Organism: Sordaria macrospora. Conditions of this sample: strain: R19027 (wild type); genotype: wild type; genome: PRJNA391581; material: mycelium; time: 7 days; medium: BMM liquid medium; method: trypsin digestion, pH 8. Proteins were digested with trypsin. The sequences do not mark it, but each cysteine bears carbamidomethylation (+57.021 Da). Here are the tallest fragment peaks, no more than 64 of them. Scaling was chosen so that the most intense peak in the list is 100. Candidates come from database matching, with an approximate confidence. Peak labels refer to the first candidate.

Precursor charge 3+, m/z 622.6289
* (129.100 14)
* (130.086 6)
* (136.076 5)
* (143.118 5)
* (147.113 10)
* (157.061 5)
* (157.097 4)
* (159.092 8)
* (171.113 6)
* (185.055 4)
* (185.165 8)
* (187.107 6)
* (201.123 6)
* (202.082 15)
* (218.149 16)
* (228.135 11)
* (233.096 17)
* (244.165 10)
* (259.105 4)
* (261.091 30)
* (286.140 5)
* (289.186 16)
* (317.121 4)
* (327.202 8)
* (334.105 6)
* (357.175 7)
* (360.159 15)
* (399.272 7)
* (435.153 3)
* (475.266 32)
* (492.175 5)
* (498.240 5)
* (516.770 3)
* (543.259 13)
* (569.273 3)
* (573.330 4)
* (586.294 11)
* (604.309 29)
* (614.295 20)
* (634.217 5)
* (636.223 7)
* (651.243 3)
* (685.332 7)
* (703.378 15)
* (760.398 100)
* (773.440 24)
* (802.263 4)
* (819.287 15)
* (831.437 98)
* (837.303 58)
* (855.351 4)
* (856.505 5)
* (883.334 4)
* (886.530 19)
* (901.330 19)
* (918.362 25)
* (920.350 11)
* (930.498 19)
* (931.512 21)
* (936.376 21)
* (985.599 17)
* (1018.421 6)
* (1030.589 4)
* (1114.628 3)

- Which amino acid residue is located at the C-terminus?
  Lysine [K].

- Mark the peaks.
  147.113 y1; 218.149 y2; 289.186 y3; 475.266 y4; 604.309 y5; 703.378 y6; 760.398 y7; 831.437 y8; 930.498 y9; 202.082 b2; 259.105 b3; 651.243 b7; 837.303 b9; 936.376 b10; 129.100 y1-H2O; 130.086 y1-NH3; 201.123 y2-NH3; 586.294 y5-H2O; 185.055 b2-NH3; 634.217 b7-NH3; 819.287 b9-H2O; 918.362 b10-H2O; 1018.421 b11-NH3; 143.118 internal VA-CO; 157.097 internal GV; 171.113 internal VA; 228.135 internal VAG; 286.140 internal ADV; 327.202 internal VVAG; 334.105 internal M(+15.99)AD; 357.175 internal AGVE; 435.153 internal TM(+15.99)AD; 159.092 W immonium

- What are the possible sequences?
  - SNGSGTM(+15.99)ADVVAGVEWAAK	99%

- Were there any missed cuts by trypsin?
  No.